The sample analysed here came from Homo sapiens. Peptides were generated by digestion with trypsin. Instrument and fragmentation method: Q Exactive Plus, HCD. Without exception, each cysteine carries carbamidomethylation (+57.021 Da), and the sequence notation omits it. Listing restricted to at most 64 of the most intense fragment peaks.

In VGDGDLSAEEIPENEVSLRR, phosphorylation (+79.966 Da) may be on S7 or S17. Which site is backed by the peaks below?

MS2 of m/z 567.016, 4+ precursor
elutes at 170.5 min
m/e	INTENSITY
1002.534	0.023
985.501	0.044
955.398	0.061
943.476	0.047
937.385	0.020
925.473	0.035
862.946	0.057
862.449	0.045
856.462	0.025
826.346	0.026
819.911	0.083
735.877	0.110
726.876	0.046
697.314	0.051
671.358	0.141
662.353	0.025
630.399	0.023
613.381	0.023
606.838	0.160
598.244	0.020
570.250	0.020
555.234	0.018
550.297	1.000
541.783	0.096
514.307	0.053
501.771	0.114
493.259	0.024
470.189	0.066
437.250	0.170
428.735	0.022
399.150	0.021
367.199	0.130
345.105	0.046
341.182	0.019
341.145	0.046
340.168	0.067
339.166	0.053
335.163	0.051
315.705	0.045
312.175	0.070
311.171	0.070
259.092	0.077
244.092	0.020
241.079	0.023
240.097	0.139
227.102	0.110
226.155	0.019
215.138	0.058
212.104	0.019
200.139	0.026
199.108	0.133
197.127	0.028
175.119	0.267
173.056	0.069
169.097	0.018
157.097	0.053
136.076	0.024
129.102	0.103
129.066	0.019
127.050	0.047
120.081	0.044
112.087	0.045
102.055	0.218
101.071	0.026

With the modification at S7, the peptide reads VGDGDLS(+79.97)AEEIPENEVSLRR. The ion evidence from y7++ at 437.250, y9++ at 550.297 and y10++ at 606.838 matches a modified S7 and not a modification on S17.

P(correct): 99%
Assigned peaks: 175.119 = y1 +R, 630.399 = y5, 315.705 = y5++, 437.250 = y7++ +NE, 1002.534 = y8 +E, 501.771 = y8++, 550.297 = y9++ +P, 367.199 = y9+++, 606.838 = y10++ +I, 671.358 = y11++ +E, 735.877 = y12++ +E, 157.097 = b2 +VG, 514.307 = y4-NH3, 613.381 = y5-NH3, 856.462 = y7-NH3, 428.735 = y7-NH3++, 985.501 = y8-NH3, 493.259 = y8-NH3++, 541.783 = y9-NH3++, 662.353 = y11-H2O++, 726.876 = y12-H2O++, 862.449 = y15-H3PO4++, 697.314 = b8-H3PO4, 826.346 = b9-H3PO4, 955.398 = b10-H3PO4, 129.102 = a2, 173.056 = int GD, 199.108 = int PE-CO, 227.102 = int PE, 241.079 = int EE-H2O, 244.092 = int EN, 259.092 = int EE, 341.145 = int PEN, 345.105 = int GDGD, 470.189 = int PENE, 102.055 = immonium E, 112.087 = immonium R-NH3, 862.946 = y15-H3PO4++ isotope